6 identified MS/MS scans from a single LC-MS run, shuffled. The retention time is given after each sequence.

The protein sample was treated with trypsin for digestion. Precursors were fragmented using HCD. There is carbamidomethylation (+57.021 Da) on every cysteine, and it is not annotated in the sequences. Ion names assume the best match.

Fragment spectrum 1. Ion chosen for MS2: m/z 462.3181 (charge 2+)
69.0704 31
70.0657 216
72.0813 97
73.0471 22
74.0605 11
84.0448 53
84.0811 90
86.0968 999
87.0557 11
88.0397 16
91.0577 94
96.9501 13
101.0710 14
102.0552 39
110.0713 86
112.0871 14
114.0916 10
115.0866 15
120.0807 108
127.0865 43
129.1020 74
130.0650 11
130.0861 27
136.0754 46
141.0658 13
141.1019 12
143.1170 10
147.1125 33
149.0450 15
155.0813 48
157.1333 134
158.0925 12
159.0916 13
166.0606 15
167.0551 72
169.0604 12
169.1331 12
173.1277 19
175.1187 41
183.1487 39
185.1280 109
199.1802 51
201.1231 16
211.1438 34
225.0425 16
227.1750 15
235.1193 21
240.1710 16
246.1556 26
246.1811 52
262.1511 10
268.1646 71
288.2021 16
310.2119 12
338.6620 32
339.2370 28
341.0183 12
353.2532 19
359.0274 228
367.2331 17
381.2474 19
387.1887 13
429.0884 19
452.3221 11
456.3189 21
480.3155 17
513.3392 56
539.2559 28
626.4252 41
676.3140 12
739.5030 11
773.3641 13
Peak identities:
- y1+ +K, 147.1125
- y2+ +V, 246.1811
- y4+ +PL, 456.3189
- y5+ +G, 513.3392
- y6+ +L, 626.4252
- y7+ +I, 739.5030
- b2+ +LA, 185.1280
- y1-H2O+, 129.1020
- y1-NH3+, 130.0861
- a2+, 157.1333
- GP-CO internal, 127.0865
- GP internal, 155.0813
- PL-CO internal, 183.1487
- IL-CO internal, 199.1802
- PL internal, 211.1438
- IL internal, 227.1750
- LGP internal, 268.1646
- PLV internal, 310.2119
- GPLV internal, 367.2331
- ILGP internal, 381.2474
- immonium P, 70.0657
- immonium V, 72.0813
- immonium K-NH3, 84.0811
- immonium L/I, 86.0968
Putative peptide: LAILGPLVK
Confidence in the match: 99%
RT: 46.1 min

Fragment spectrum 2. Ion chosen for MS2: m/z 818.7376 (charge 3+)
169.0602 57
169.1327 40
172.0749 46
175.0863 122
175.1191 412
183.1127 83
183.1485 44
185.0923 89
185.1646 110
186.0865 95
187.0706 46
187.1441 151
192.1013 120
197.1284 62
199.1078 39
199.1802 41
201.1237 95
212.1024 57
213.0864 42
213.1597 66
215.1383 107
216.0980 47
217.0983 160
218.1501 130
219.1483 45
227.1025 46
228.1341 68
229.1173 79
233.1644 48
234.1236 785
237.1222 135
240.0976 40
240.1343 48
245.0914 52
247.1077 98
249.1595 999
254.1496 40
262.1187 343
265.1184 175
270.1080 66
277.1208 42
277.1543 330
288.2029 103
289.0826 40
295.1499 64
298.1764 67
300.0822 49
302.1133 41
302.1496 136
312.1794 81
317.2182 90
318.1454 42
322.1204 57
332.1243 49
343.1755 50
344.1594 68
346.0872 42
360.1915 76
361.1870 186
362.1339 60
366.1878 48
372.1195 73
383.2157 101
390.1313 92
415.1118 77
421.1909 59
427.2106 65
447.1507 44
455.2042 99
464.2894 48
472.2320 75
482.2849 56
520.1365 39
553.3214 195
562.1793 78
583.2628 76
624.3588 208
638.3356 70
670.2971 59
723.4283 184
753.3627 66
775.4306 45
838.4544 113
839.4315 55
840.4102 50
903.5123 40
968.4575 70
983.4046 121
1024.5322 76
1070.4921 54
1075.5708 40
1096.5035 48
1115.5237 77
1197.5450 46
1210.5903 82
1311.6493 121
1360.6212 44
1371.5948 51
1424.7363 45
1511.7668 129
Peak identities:
- y1+ +R, 175.1191
- y2+ +H, 312.1794
- y3+ +A, 383.2157
- y5+ +GI, 553.3214
- y6+ +A, 624.3588
- y7+ +V, 723.4283
- y8+ +D, 838.4544
- y9+ +W, 1024.5322
- y11+ +GE, 1210.5903
- y12+ +T, 1311.6493
- y13+ +I, 1424.7363
- y14+ +S, 1511.7668
- b2+ +NF, 262.1187
- b3+ +V, 361.1870
- b8++, 472.2320
- y2-NH3+, 295.1499
- y3-NH3+, 366.1878
- b2-NH3+, 245.0914
- b3-H2O+, 343.1755
- b3-NH3+, 344.1594
- a2+, 234.1236
- VAG internal, 228.1341
- VPG internal, 254.1496
- PGY internal, 318.1454
- PGYH internal, 455.2042
- PGYHQ internal, 583.2628
- PGYHQS internal, 670.2971
Putative peptide: NFVPGYHQSITGEWDVAGIAHR
Confidence in the match: 99%
RT: 50.2 min

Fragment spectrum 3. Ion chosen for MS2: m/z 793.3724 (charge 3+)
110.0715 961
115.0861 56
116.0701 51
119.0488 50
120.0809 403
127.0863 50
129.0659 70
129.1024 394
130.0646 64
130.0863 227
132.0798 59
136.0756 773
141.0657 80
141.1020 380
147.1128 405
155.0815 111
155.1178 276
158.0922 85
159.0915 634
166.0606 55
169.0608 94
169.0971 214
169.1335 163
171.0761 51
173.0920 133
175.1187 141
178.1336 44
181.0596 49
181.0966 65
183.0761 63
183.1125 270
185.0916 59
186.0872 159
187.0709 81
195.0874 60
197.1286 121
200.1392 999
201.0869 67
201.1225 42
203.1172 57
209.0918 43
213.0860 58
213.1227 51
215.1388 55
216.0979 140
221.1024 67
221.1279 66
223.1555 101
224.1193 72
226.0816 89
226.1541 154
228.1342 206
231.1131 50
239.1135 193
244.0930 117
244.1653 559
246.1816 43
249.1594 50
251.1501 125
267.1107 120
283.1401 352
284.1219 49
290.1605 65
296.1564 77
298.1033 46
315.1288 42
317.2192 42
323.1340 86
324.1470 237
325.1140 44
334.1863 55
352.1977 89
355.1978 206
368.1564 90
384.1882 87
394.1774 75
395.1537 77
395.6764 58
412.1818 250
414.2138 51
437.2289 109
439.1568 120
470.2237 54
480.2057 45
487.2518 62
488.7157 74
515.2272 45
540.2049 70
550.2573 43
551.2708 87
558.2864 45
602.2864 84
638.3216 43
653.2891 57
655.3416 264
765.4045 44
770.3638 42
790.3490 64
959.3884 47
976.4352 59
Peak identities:
- y1+ +K, 147.1128
- y2+ +P, 244.1653
- y4+ +NE, 487.2518
- y5+ +A, 558.2864
- y6+ +P, 655.3416
- y7+ +D, 770.3638
- b2+ +NI, 228.1342
- b3+ +W, 414.2138
- b4+ +H, 551.2708
- b6+ +LT, 765.4045
- b10++, 602.2864
- y1-H2O+, 129.1024
- y1-NH3+, 130.0863
- y2-H2O+, 226.1541
- y3-H2O+, 355.1978
- y4-NH3+, 470.2237
- a2+, 200.1392
- PA-CO internal, 141.1020
- AN-CO internal, 158.0922
- EG-H2O internal, 169.0608
- PA internal, 169.0971
- DP-CO internal, 185.0916
- AN internal, 186.0872
- EG internal, 187.0709
- LT-H2O internal, 197.1286
- DP internal, 213.0860
- LT internal, 215.1388
- NE-CO internal, 216.0979
- TH-H2O internal, 221.1024
- HL-CO internal, 223.1555
- NE-H2O internal, 226.0816
- TH internal, 239.1135
- NE internal, 244.0930
- HL internal, 251.1501
- HE internal, 267.1107
- PAN internal, 283.1401
- DPA internal, 284.1219
- ANE internal, 315.1288
- WH internal, 324.1470
- HLT-H2O internal, 334.1863
- HLT internal, 352.1977
- THE internal, 368.1564
- PANE internal, 412.1818
- IWH internal, 437.2289
- HEGD internal, 439.1568
- immonium H, 110.0715
- immonium Y, 136.0756
- immonium W, 159.0915
Putative peptide: NIWHLTHEGDYLEDPANEPK
Confidence in the match: 99%
RT: 43.9 min

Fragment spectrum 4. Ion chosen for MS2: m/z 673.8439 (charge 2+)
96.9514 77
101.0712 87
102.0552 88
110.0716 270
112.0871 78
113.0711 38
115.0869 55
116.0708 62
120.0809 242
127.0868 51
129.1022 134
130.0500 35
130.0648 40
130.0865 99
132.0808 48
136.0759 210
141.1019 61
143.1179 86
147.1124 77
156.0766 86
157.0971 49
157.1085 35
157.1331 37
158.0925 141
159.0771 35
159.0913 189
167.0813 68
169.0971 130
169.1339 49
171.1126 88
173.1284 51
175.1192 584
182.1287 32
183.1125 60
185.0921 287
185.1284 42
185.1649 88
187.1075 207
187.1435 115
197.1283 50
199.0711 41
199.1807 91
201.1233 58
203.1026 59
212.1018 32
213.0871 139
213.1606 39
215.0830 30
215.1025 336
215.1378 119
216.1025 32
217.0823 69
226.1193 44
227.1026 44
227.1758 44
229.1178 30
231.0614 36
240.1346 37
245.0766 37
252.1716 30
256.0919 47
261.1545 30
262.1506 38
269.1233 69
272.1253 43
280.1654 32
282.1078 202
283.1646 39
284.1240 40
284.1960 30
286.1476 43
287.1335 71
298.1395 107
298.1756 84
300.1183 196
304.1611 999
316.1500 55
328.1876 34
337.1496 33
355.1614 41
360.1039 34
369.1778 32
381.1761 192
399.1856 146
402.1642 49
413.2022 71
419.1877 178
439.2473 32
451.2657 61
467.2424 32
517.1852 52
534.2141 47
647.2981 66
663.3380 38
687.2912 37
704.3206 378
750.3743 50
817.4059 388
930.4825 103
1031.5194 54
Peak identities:
- y1+ +R, 175.1192
- y2+ +E, 304.1611
- y3+ +D, 419.1877
- y4+ +D, 534.2141
- y5+ +L, 647.2981
- y6+ +G, 704.3206
- y7+ +L, 817.4059
- y8+ +I, 930.4825
- b2+ +VD, 215.1025
- b3+ +T, 316.1500
- y1-H2O+, 157.1085
- y1-NH3+, 158.0925
- y2-H2O+, 286.1476
- y2-NH3+, 287.1335
- y3-NH3+, 402.1642
- y4-NH3+, 517.1852
- y6-NH3+, 687.2912
- b3-H2O+, 298.1395
- b4-H2O+, 399.1856
- a2+, 187.1075
- LG-CO internal, 143.1179
- LG internal, 171.1126
- TT-H2O internal, 185.0921
- TI-CO internal, 187.1435
- TI-H2O internal, 197.1283
- DT-H2O internal, 199.0711
- IL-CO internal, 199.1807
- LD-CO internal, 201.1233
- TT internal, 203.1026
- TI internal, 215.1378
- DT internal, 217.0823
- IL internal, 227.1758
- LD internal, 229.1178
- DD internal, 231.0614
- DE internal, 245.0766
- ILG internal, 284.1960
- DDE internal, 360.1039
- immonium E, 102.0552
- immonium R-NH3, 112.0871
Putative peptide: VDTTILGLDDER
Confidence in the match: 99%
RT: 42.7 min

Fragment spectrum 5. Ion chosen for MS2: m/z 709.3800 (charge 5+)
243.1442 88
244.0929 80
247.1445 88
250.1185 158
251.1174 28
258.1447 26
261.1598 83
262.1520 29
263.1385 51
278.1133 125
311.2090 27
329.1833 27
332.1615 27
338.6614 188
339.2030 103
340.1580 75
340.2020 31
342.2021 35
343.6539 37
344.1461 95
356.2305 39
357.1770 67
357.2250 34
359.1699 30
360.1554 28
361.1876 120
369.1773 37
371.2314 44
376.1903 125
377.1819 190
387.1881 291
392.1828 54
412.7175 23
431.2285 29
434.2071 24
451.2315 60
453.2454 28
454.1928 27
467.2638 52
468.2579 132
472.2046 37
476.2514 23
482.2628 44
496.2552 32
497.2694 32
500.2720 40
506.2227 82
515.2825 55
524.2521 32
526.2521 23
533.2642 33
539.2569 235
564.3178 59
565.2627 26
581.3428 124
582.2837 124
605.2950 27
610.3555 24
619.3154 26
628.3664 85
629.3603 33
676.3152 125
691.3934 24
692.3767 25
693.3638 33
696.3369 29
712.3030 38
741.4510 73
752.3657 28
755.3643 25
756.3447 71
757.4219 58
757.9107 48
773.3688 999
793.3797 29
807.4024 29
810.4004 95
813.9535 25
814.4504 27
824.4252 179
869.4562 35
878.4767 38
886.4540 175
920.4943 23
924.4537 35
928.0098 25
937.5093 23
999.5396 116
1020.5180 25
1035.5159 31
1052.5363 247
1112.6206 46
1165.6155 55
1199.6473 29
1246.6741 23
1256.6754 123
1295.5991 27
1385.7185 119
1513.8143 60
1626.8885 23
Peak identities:
- y2+ +SR, 262.1520
- y3+ +N, 376.1903
- y4+ +Y, 539.2569
- y5+ +H, 676.3152
- y5++, 338.6614
- y6+ +P, 773.3688
- y6++, 387.1881
- y7+ +L, 886.4540
- y8+ +L, 999.5396
- y8++, 500.2720
- y9+ +L, 1112.6206
- y10+ +S, 1199.6473
- y11+ +G, 1256.6754
- y12+ +E, 1385.7185
- y12++, 693.3638
- y13+ +K, 1513.8143
- y14+ +I, 1626.8885
- y14++, 813.9535
- y15++ +E, 878.4767
- y16++ +V, 928.0098
- y22+++, 869.4562
- b2+ +KN, 243.1442
- b3+ +P, 340.2020
- b4+ +Q, 468.2579
- b5+ +L, 581.3428
- b7+ +QD, 824.4252
- b7++, 412.7175
- b8+ +L, 937.5093
- b9+ +D, 1052.5363
- b10+ +I, 1165.6155
- y3-NH3+, 359.1699
- y6-H2O+, 755.3643
- y6-NH3+, 756.3447
- b4-NH3+, 451.2315
- b5-NH3+, 564.3178
- b6-H2O+, 691.3934
- b6-NH3+, 692.3767
- b7-NH3+, 807.4024
- b8-NH3+, 920.4943
- b9-NH3+, 1035.5159
- QD internal, 244.0929
- FV internal, 247.1445
- NY-CO internal, 250.1185
- KE internal, 258.1447
- IF internal, 261.1598
- YV internal, 263.1385
- NY internal, 278.1133
- PQL internal, 339.2030
- LDI internal, 342.2021
- DLD internal, 344.1461
- LQD internal, 357.1770
- FVN internal, 361.1876
- EIK internal, 371.2314
- VNY internal, 377.1819
- YVE internal, 392.1828
- NPQL internal, 453.2454
- PQLQ internal, 467.2638
- QDLD internal, 472.2046
- VNYV internal, 476.2514
- NYVE internal, 506.2227
- FVNY internal, 524.2521
- y14++ iso1, 814.4504
Putative peptide: KNPQLQDLDIFVNYVEIKEGSLLLPHYNSR
Confidence in the match: 99%
RT: 68.6 min

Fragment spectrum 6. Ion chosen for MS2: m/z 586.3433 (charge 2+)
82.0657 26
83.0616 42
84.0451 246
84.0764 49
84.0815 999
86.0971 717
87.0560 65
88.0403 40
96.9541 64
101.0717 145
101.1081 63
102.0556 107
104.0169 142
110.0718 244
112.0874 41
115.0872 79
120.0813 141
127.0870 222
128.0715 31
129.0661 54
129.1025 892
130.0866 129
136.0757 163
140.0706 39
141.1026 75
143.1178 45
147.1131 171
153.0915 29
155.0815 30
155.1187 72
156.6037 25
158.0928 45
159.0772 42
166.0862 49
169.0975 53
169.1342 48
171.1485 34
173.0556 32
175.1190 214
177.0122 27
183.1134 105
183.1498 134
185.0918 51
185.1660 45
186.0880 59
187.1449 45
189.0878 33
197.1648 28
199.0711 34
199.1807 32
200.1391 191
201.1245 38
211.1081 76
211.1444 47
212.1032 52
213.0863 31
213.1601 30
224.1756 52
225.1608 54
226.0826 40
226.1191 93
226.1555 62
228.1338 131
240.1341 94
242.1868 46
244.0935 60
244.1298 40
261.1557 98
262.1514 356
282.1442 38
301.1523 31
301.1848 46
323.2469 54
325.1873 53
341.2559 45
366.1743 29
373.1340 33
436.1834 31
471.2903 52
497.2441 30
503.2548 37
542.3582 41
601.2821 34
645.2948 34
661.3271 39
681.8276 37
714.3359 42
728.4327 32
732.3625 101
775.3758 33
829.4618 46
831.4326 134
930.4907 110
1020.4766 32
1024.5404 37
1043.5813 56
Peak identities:
- y1+ +R, 175.1190
- y2+ +S, 262.1514
- y6+, 661.3271
- y7+ +A, 732.3625
- y8+ +V, 831.4326
- y10+ +LV, 1043.5813
- b2+ +KL, 242.1868
- b3+ +V, 341.2559
- y1-NH3+, 158.0928
- b2-H2O+, 224.1756
- b2-NH3+, 225.1608
- b3-H2O+, 323.2469
- a1+, 101.1081
- immonium K-NH3, 84.0815
- immonium L/I, 86.0971
- immonium N, 87.0560
- immonium D, 88.0403
- immonium R-NH3, 112.0874
Putative peptide: KLVVANIGDSR
Confidence in the match: 99%
RT: 19.5 min